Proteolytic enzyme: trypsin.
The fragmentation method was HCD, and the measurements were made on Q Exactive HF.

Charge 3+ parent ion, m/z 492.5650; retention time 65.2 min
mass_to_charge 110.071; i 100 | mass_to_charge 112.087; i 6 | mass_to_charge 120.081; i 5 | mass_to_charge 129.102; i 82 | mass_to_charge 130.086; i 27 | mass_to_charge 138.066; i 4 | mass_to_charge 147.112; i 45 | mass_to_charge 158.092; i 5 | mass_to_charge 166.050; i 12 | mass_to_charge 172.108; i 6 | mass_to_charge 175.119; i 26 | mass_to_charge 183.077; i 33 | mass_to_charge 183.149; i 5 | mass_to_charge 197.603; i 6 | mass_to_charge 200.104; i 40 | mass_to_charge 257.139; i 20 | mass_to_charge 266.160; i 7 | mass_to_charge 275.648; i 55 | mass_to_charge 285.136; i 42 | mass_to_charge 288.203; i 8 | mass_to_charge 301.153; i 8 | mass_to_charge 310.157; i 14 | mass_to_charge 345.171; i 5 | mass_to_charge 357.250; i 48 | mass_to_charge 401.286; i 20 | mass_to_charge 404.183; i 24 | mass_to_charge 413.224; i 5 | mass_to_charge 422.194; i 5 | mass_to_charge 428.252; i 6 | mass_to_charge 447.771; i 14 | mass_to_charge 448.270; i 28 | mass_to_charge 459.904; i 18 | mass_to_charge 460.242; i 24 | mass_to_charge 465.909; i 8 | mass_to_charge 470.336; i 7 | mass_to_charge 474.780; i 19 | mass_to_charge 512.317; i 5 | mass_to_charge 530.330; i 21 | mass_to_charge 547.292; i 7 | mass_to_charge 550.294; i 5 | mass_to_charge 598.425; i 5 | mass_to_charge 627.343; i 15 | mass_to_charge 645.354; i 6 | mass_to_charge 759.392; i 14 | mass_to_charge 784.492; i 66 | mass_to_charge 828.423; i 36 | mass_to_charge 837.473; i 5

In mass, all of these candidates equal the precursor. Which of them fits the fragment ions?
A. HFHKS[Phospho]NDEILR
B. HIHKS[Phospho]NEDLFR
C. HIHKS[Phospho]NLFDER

The answer is A. Ion types: b and y; matched: 10 for A, 3 for B and 1 for C.

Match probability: 99%
Assignments: 110.071 (imm(H)), 275.648 (b4(2+)), 285.136 (b2), 828.423 (y7-98), 175.119 (y1), 460.242 (precursor-98(3+) M+1), 404.183 (b3-18), 530.330 (y4), 401.286 (y3), 257.139 (a2), 459.904 (precursor-98(3+)), 627.343 (y5-18), 759.392 (y6), 310.157 (b5-98(2+)), 288.203 (y2), 547.292 (y9-98(2+)), 266.160 (internal HK), 112.087 (imm(R-17)), 645.354 (y5), 422.194 (b3), 120.081 (imm(F)), 158.092 (y1-17), 512.317 (y4-18), 550.294 (b4)